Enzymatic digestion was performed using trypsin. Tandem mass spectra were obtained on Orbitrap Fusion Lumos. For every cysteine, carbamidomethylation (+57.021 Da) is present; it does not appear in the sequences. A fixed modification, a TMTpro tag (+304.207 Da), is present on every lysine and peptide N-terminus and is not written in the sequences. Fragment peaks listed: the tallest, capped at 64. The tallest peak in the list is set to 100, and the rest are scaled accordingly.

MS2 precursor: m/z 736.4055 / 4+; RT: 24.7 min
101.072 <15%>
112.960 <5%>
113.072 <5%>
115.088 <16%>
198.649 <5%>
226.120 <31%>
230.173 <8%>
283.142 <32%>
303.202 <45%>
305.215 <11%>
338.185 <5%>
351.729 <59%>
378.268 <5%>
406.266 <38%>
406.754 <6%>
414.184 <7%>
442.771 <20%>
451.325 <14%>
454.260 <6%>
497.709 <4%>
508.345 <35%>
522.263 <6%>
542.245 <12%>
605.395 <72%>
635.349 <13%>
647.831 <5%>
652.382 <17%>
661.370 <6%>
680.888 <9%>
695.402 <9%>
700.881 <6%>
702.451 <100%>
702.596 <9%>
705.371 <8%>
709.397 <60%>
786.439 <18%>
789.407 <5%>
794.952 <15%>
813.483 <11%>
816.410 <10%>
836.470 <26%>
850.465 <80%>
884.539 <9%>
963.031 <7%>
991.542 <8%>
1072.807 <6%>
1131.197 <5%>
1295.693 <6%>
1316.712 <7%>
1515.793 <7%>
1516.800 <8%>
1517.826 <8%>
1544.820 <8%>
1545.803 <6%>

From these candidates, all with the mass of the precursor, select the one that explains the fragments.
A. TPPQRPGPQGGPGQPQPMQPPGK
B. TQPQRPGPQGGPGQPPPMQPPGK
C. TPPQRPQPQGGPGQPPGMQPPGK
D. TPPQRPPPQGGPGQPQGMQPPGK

Option D. Matched b and y ion counts: 10 for A, 8 for B, 11 for C and 16 for D.

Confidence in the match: 99%
Explained peaks: 451.325 -> y1+, 508.345 -> y2+, 605.395 -> y3+, 303.202 -> y3++, 702.451 -> y4+, 351.729 -> y4++, 406.266 -> b1+, 884.539 -> b5+, 442.771 -> b5++, 652.382 -> b9++, 680.888 -> b10++, 709.397 -> b11++, 786.439 -> b13++, 850.465 -> b14++, 963.031 -> b16++, 991.542 -> b17++, 813.483 -> y5-NH3+, 700.881 -> b11-NH3++, 378.268 -> a1+, 226.120 -> internal PQ, 283.142 -> internal PQG, 414.184 -> internal PQGM, 542.245 -> internal PQGMQ, 101.072 -> Q immonium, 305.215 -> whole tag